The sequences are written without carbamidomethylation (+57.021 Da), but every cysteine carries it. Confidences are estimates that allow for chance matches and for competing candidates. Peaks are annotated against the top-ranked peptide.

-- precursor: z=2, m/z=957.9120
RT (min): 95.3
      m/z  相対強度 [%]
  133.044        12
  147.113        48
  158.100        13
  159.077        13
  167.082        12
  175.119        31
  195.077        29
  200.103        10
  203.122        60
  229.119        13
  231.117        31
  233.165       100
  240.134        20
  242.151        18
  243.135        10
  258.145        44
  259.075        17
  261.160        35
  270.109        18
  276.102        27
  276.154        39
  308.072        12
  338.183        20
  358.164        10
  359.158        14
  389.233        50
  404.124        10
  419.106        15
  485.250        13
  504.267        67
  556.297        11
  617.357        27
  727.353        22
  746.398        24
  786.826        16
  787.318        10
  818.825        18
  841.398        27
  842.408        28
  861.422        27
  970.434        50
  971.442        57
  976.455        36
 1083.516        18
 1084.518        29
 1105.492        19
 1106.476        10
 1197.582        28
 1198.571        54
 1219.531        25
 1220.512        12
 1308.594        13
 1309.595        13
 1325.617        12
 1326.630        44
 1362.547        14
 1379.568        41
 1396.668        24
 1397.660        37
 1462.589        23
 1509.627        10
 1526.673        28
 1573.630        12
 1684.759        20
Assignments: 147.11 y_1 +K, 276.15 y_2 +E, 389.23 y_3 +L, 504.27 y_4 +D, 617.36 y_5 +I, 746.40 y_6 +E, 861.42 y_7 +D, 976.46 y_8 +D, 1105.49 y_9 +E, 1219.53 y_10 +N, 1379.57 y_11 +C, 261.16 b_2 +FL, 258.15 y_2-H2O, 1362.55 y_11-NH3, 818.83 y_13-H2O++, 1462.59 b_12-CH4SO, 233.17 a_2, 358.16 internal DEI, 404.12 internal CNE, 133.04 immonium C(cam)
Potential peptides:
1. FLQM(+15.99)CNEDDEIDLEK: high, 99%
PTMs: oxidation on M4
Mass error: +3.7 ppm
Share of listed intensity explained: 41%
Protein: 2-oxoglutarate dehydrogenase, mitochondrial (ogdh-1, O61199)
Protein positions: 798-812
Protein's organism: Caenorhabditis elegans
Neutral mass: 1913.809 Da
Likely also present: MVGTEAQNIENGNAFYR/2 at m/z 957.45, with 175.12 y_1, 231.12 b_2, 338.18 y_2, 485.25 y_3, 727.35 y_6, 841.40 y_7, 970.43 y_8, 1396.67 y_12

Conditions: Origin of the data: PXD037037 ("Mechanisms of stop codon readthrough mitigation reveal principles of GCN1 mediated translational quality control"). Organisms in this study: Caenorhabditis elegans and Homo sapiens. Proteolysis was carried out with trypsin. Spectra from Q Exactive HF, fragmentation method HCD.